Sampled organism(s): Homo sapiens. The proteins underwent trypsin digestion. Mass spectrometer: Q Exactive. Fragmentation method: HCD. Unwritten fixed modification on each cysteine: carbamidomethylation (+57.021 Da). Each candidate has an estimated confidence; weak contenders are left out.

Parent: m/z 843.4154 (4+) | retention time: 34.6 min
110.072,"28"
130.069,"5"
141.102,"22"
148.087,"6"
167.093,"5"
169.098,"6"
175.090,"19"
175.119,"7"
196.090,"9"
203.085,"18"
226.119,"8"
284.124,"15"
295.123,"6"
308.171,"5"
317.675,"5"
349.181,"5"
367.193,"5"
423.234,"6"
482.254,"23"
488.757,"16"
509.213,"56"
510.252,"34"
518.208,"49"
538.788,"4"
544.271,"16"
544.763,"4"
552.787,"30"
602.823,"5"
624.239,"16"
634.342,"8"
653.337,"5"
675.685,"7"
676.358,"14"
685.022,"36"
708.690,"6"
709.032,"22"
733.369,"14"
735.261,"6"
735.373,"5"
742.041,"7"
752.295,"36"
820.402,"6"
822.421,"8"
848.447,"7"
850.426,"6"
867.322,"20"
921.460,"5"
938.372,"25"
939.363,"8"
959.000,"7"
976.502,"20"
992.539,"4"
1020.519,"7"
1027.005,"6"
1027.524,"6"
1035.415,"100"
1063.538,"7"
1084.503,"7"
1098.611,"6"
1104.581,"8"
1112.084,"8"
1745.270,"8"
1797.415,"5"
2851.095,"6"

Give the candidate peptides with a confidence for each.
{"MALGHPQLQQVTSPSRPSHAVIPADQDCSSR": "99%"}

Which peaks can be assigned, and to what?
175.119 is y1, 349.181 is y3, 509.213 is y4, 624.239 is y5, 752.295 is y6, 867.322 is y7, 938.372 is y8, 1035.415 is y9, 518.208 is y9²⁺, 1084.503 is y20²⁺, 203.085 is b2, 510.252 is b5, 735.373 is b7, 848.447 is b8, 976.502 is b9, 488.757 is b9²⁺, 1104.581 is b10, 552.787 is b10²⁺, 1027.005 is b19²⁺, 685.022 is b19³⁺, 708.690 is b20³⁺, 1112.084 is b21²⁺, 735.261 is y6-NH3, 544.271 is b10-NH3²⁺, 175.090 is a2, 482.254 is a5, 141.102 is int PA-CO, 169.098 is int PA, 226.119 is int PQ, 284.124 is int PAD, 308.171 is int LGH, 110.072 is imm(H)

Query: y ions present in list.
y1, y3, y4, y5, y6, y7, y8, y9 and y20.

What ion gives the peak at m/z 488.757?
m/z 488.757: b9²⁺, the first 9 residues (MALGHPQLQ), charge 2+.